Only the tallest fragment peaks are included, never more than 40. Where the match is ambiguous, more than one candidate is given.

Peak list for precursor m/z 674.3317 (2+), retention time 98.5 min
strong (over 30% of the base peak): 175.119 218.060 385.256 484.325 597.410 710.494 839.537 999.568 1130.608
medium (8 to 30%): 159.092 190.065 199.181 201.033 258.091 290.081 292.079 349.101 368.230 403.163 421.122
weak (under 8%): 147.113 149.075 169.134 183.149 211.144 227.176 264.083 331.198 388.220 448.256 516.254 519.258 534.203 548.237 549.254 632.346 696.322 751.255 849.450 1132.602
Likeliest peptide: GC(cam)MC(cam)ELLVPLR (prob. 99%)
Error: -1.5 ppm
Explained intensity: 82%
Bonds covered: 8 of 10
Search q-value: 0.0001
Species: Bombyx mori
Precursor neutral mass: 1346.649 Da
Order taken from the database: G1-C2, P9-L10
Assignments:
m/z 175.119: y1
m/z 183.149: internal PL-CO
m/z 190.065: a2
m/z 199.181: internal LL-CO
m/z 211.144: internal PL
m/z 218.060: b2
m/z 227.176: internal LL
m/z 264.083: internal C(cam)M-CO
m/z 290.081: internal C(cam)E
m/z 292.079: internal C(cam)M
m/z 349.101: b3
m/z 368.230: y3-NH3
m/z 385.256: y3
m/z 403.163: internal C(cam)EL
m/z 421.122: internal MC(cam)E
m/z 484.325: y4
m/z 534.203: internal MC(cam)EL
m/z 597.410: y5
m/z 710.494: y6
m/z 751.255: b6
m/z 839.537: y7
m/z 999.568: y8
m/z 1130.608: y9

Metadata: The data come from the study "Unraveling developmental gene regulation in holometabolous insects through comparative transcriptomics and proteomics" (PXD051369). This one is from Bombyx mori. Conditions of this sample: material: whole animal; time: egg, freshly laid (white); stage: egg. Digested with trypsin. Mass spectrometer: Orbitrap Exploris 480. Fragmentation method: HCD.